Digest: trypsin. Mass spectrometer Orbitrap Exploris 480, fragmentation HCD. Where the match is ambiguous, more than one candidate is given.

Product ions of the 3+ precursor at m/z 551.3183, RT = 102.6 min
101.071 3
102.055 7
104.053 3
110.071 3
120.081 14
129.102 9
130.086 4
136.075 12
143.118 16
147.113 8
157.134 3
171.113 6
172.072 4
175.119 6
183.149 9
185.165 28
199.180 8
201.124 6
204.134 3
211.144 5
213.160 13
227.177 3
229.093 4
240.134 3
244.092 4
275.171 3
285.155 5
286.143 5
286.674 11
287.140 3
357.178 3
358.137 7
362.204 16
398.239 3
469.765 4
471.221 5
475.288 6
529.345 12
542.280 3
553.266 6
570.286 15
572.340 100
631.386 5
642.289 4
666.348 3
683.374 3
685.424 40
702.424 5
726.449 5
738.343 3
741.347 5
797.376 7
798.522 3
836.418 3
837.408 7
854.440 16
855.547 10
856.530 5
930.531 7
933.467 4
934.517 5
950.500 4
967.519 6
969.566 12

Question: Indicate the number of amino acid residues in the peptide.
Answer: 17 residues in total.

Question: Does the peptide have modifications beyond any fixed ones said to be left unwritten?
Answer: No, nothing to report.

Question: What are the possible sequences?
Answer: IVGGNELNGIIPISGAK
ID confidence: 99%
Also possible: none close

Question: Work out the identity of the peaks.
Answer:
572.340: y6
685.424: y7
185.165: a2
362.204: y4
854.440: b9
143.118: internal GI-28
570.286: b6
213.160: b2
969.566: y10
286.674: y6(2+)
183.149: internal IP-28
129.102: y1-18
147.113: y1
199.180: internal II-28
837.408: b9-17
358.137: internal GGNE
102.055: Imm-E
171.113: internal GI
967.519: b10
553.266: b6-17
201.124: y2-17
475.288: y5
471.221: internal NELN
211.144: internal IP
285.155: internal LNG
172.072: internal GN
229.093: internal GGN
244.092: internal NE
950.500: b10-17
130.086: y1-17
683.374: b7
227.177: internal II
275.171: y3
398.239: internal LNGI
836.418: b9-18
666.348: b7-17
357.178: internal NEL

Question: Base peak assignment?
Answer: Ion y6 is the peak at m/z 572.340: the last 6 residues (PISGAK), charge 1+.